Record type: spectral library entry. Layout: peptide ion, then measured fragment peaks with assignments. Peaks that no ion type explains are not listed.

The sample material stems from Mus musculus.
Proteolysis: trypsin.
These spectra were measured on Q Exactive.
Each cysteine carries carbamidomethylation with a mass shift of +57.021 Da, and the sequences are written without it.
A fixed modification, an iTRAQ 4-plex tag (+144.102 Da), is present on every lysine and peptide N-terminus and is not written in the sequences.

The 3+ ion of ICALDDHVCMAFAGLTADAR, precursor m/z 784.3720
1283.587/24 y(12)+
1123.558/13 y(11)+
992.516/21 y(10)+
969.460/9 b(7)+
921.480/20 y(9)+
832.400/91 b(6)+
774.411/20 y(8)+
717.374/24 b(5)+
703.374/18 y(7)+
614.782/20 b(9)++
602.346/15 b(4)+
534.767/14 b(8)++
489.261/28 b(3)+
485.233/55 b(7)++
418.224/10 b(2)+
363.115/9 internal CMA
258.193/14 b(1)+
253.093/10 internal DH
246.156/96 y(2)+
225.098/8 internal DH-CO
175.119/36 y(1)+
158.092/8 y(1)-NH3+
145.108/27 whole tag
120.081/36 imm(F)
110.071/100 imm(H)
Conf.: 99%

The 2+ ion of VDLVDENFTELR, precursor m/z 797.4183
1350.654/26 y(11)+
1333.639/4 y(11)-NH3+
1235.626/20 y(10)+
1122.543/25 y(9)+
1023.474/31 y(8)+
1006.449/4 y(8)-NH3+
929.472/8 b(7)+
908.448/45 y(7)+
890.437/7 y(7)-H2O+
815.427/6 b(6)+
779.405/17 y(6)+
762.378/5 y(6)-NH3+
686.385/19 b(5)+
665.362/6 y(5)+
571.357/14 b(4)+
543.362/5 a(4)+
518.294/5 y(4)+
506.189/3 internal DENF
501.267/4 y(4)-NH3+
472.289/45 b(3)+
444.294/16 a(3)+
359.205/100 b(2)+
359.120/6 internal DEN
328.186/5 internal DLV
288.203/40 y(2)+
271.176/9 y(2)-NH3+
245.077/4 internal DE
244.178/12 b(1)+
231.097/4 internal TE
229.118/4 internal DL
216.182/11 a(1)+
175.119/41 y(1)+
158.092/9 y(1)-NH3+
145.108/33 whole tag
120.081/10 imm(F)
Conf.: 99%

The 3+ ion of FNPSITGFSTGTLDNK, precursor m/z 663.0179
979.517/10 y(8)+
892.487/11 y(7)+
861.459/32 b(7)+
843.449/16 b(7)-H2O+
791.439/29 y(6)+
786.429/11 b(6)-H2O+
773.428/9 y(6)-H2O+
734.417/16 y(5)+
703.390/23 b(5)+
685.379/23 b(5)-H2O+
675.394/12 a(5)+
633.369/21 y(4)+
590.306/59 b(4)+
572.295/37 b(4)-H2O+
520.285/48 y(3)+
406.220/43 b(2)+
405.258/100 y(2)+
388.232/12 y(2)-NH3+
292.178/33 b(1)+
291.215/37 y(1)+
264.183/9 a(1)+
159.076/8 internal TG
145.108/38 whole tag
120.081/69 imm(F)
Conf.: 99%

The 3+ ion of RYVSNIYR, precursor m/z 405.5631
764.418/40 b(5)+
736.424/12 a(5)+
652.342/25 y(5)+
635.315/12 y(5)-NH3+
632.365/11 b(4)-H2O+
565.310/22 y(4)+
548.283/15 y(4)-NH3+
546.317/16 b(3)-NH3+
535.349/13 a(3)+
451.267/30 y(3)+
447.248/38 b(2)-NH3+
382.713/30 b(5)++
338.182/76 y(2)+
325.691/12 b(4)++
321.156/34 y(2)-NH3+
301.213/12 b(1)+
232.641/26 b(2)++
202.083/14 internal SN
175.119/100 y(1)+
158.093/25 y(1)-NH3+
151.109/33 b(1)++
145.109/13 whole tag
136.076/96 imm(Y)
Conf.: 99%

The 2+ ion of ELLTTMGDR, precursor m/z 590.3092
906.471/91 y(8)+
888.461/7 y(8)-H2O+
793.387/69 y(7)+
702.413/6 b(5)+
684.406/11 b(5)-H2O+
680.303/81 y(6)+
583.358/20 b(4)-H2O+
581.306/14 precursor-H2O++
579.256/30 y(5)+
562.229/9 y(5)-NH3+
500.320/31 b(3)+
478.208/13 y(4)+
472.325/13 a(3)+
461.181/16 y(4)-NH3+
387.236/59 b(2)+
359.241/11 a(2)+
347.167/10 y(3)+
330.140/23 y(3)-NH3+
274.152/80 b(1)+
273.119/8 y(2)-NH3+
246.156/43 a(1)+
215.139/6 internal LT
175.119/100 y(1)+
158.092/18 y(1)-NH3+
145.108/32 whole tag
112.087/7 imm(R-NH3)
104.053/7 imm(M)
Conf.: 99%